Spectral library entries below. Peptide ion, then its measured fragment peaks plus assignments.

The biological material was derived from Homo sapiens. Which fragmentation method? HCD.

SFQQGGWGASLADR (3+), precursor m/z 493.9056
116.0714;28
120.0815;174 [immonium F]
129.0665;52 [int GA]
130.0657;239
132.0814;63
144.0814;38
155.1186;32
158.0932;83 [y1-NH3]
159.0923;380 [immonium W]
162.0920;60
170.0607;39
171.0923;28
173.1292;254 [int SL-CO]
175.1197;717 [y1]
187.0872;118
198.0879;33
201.1241;75 [int SL]
207.1137;737 [a2]
235.1086;126 [b2]
239.1148;89
240.0984;99
244.1092;81 [int GW]
257.1251;74 [int QQ]
273.1191;71 [y2-NH3]
276.1356;59 [int FQ]
282.1570;49
283.1788;30
290.1470;124 [y2]
297.1204;63
301.1302;64 [int GGW]
326.1475;45
344.1573;83 [y3-NH3]
354.1417;64
358.1528;38 [int GGWG]
361.1844;933 [y3]
363.1635;36 [b3]
384.1680;76
401.1942;28
412.1625;63
414.1786;29
423.1647;29
429.1855;35
469.1849;74
474.2691;486 [y4]
491.2269;31 [b4]
512.2282;49
523.1947;28
540.2226;93
543.2933;50 [y5-H2O]
544.2844;35
561.3017;999 [y5]
570.2330;30
587.2592;35 [b6-H2O]
597.2439;86
605.2844;42
614.3204;65
632.3398;239 [y6]
671.3503;209 [y7-H2O]
689.3608;559 [y7]
701.3030;29
813.3376;33
830.3618;44 [b8-H2O]
848.3722;45 [b8]
989.4827;39 [y10]
Confidence in the match: firm, 99%

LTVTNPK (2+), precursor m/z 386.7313
110.0720;53
120.0807;31
125.1077;105
129.1023;130 [y1-H2O]
130.0867;42 [y1-NH3]
138.0915;10
142.1227;476
147.1130;107 [y1]
149.0456;12
152.1071;249
159.0763;11
167.0930;41
169.1337;72
173.1287;126 [int TV-CO]
175.1194;13
183.1126;78 [int TV-H2O]
187.1441;414 [a2]
197.1286;101 [b2-H2O]
201.1234;90 [int TV]
209.1283;15
212.1187;17
213.1208;55
213.9920;11
215.1202;16
215.1388;179 [b2]
216.0983;56 [int TN]
225.0423;44
226.1547;238 [y2-H2O]
244.1655;999 [y2]
278.1484;12
284.1599;33
296.1597;46
296.1914;11
297.1558;51 [int VTN-H2O]
299.0621;15
313.1868;49
315.1663;13 [int VTN]
340.1955;10 [y3-H2O]
341.1812;172 [y3-NH3]
345.1700;11
353.1815;11
358.2075;191 [y3]
369.1756;13
398.2044;45
407.1923;19
416.2133;11 [int TVTN]
424.2193;21
425.2078;39
438.7123;17
438.7624;12
442.2309;59 [y4-NH3]
459.2560;380 [y4]
469.2404;15
540.3127;84 [y5-H2O]
547.6712;10
558.3247;741 [y5]
641.3589;35 [y6-H2O]
659.3723;481 [y6]
669.3562;108
686.1145;12
Confidence in the match: firm, 99%

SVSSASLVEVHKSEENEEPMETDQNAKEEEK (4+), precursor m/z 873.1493
114.0909;31
129.1021;53 [y1-H2O]
130.0859;25 [y1-NH3]
147.1123;32 [y1]
153.1020;33
157.0603;23 [int SS-H2O]
159.1127;999 [a2]
175.0709;34 [int SS]
187.1075;274 [b2]
201.1051;27
201.1230;48 [int SL]
228.0976;91 [int SSA-H2O]
246.1079;39 [int SSA]
254.1498;24
256.1284;46 [b3-H2O]
258.1438;55 [y2-H2O]
266.1608;34 [int HK]
274.1385;52 [b3]
276.1546;46 [y2]
315.1299;68
333.1399;50 [int SSAS]
343.1606;55 [b4-H2O]
358.1427;65 [int EPM]
373.1342;23 [int EEN]
396.1864;25
400.2182;22
405.1958;30 [y3]
414.1980;42 [b5-H2O]
428.2129;53
530.2167;22
534.2382;66 [y4]
660.7932;26 [y11++]
662.3293;46 [y5]
733.3654;47 [y6]
766.3336;36 [y13-NH3++]
774.8451;174 [y13++]
775.8386;26
809.4011;27
846.3376;26
847.4065;42 [y7]
855.4297;40
944.3766;23
958.4460;52 [y8-NH3]
975.4741;55 [y8]
1073.4730;25 [y9-NH3]
1082.4635;35
1090.4926;49 [y9]
1102.1591;54
1191.5411;74 [y10]
1197.5001;31 [y20++]
1211.5010;37
1257.5112;24 [y21-NH3++]
1266.0244;34 [y21++]
1310.5648;44
1316.0571;24
1320.5922;69 [y11]
1321.5758;36
1380.5896;69
1402.5616;25
1429.6025;28
1451.6012;42
1531.6326;25 [y13-NH3]
1548.6816;153 [y13]
1755.7682;32
Confidence in the match: firm, 99%